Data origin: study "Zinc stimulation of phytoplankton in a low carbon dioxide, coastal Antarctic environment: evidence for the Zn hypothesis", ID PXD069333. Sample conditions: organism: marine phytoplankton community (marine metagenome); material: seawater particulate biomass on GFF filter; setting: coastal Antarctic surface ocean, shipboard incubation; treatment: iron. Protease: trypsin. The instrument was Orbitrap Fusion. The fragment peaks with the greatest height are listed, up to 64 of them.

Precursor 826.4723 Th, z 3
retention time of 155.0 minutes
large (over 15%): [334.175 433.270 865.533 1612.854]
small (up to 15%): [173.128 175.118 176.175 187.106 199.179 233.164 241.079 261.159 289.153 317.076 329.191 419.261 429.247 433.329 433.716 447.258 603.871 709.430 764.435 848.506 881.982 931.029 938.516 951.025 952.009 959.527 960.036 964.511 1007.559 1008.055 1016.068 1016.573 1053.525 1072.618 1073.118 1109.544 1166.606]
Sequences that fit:
1. SVFIIGATNRPDIIDPAVLRPGR: 0.90
Mods: none
Share of listed intensity explained: 83%
Cleavages seen: 9 of 22
Residues whose order the peaks leave open: S1-V2, A7-D12, I13-D15, P16-R20, P21-G22
Peak annotations: 175.118 [y1], 187.106 [b2], 233.164 [int FI-CO], 261.159 [int FI], 329.191 [y3], 334.175 [b3], 419.261 [a4], 429.247 [b4-H2O], 433.270 [y8++], 447.258 [b4], 603.871 [y11++], 764.435 [y21+++], 848.506 [y8-NH3], 865.533 [y8], 881.982 [b17-H2O++], 931.029 [y17++], 951.025 [y18-NH3++], 959.527 [y18++], 960.036 [y18++ iso1], 1007.559 [y19-NH3++], 1008.055 [y19-NH3++ iso1], 1016.068 [y19++], 1016.573 [y19++ iso1], 1072.618 [y20++], 1073.118 [y20++ iso1], 1612.854 [b15]